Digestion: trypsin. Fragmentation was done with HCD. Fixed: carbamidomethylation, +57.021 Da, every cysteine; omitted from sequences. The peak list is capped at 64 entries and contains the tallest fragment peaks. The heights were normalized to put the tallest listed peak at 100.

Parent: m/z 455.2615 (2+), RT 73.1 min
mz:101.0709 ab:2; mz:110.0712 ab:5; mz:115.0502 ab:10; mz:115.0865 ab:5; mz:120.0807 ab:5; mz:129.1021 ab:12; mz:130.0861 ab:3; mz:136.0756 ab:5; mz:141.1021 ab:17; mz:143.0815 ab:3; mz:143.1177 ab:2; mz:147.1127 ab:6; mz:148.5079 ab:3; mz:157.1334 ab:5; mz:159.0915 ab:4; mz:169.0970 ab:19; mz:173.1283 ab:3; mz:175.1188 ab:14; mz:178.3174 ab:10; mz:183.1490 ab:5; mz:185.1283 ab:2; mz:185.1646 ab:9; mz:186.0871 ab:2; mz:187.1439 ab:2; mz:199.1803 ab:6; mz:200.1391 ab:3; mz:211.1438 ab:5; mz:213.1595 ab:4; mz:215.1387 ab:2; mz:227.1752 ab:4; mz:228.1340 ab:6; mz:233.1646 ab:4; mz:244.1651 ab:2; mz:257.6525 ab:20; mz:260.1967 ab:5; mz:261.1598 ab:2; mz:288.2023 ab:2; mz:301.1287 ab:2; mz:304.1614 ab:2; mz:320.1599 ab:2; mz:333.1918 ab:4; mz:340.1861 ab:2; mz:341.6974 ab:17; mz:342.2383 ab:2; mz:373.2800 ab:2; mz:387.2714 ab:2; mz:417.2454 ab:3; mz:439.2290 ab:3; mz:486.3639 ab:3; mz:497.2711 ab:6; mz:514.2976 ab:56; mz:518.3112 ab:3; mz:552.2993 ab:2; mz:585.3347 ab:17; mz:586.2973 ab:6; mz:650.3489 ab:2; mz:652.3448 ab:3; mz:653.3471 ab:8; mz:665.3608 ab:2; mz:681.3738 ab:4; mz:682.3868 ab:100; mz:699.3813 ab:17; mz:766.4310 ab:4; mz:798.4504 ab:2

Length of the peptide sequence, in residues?
Number of residues: 8.

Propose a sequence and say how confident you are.
[Carbamyl]-ALPAPIER
Confidence in the match: fairly confident
Not ruled out: none

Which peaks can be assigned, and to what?
175.12 = y1, 304.16 = y2, 417.25 = y3, 514.30 = y4, 257.65 = y4²⁺, 585.33 = y5, 682.39 = y6, 341.70 = y6²⁺, 115.05 = b1, 228.13 = b2, 497.27 = y4-NH3, 665.36 = y6-NH3, 200.14 = a2, 141.10 = internal PA-CO, 169.10 = internal PA, 183.15 = internal LP-CO, 211.14 = internal LP, 340.19 = internal PIE

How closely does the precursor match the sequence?
The calculated m/z equals 455.2613; accordingly, the error equals +0.5 ppm.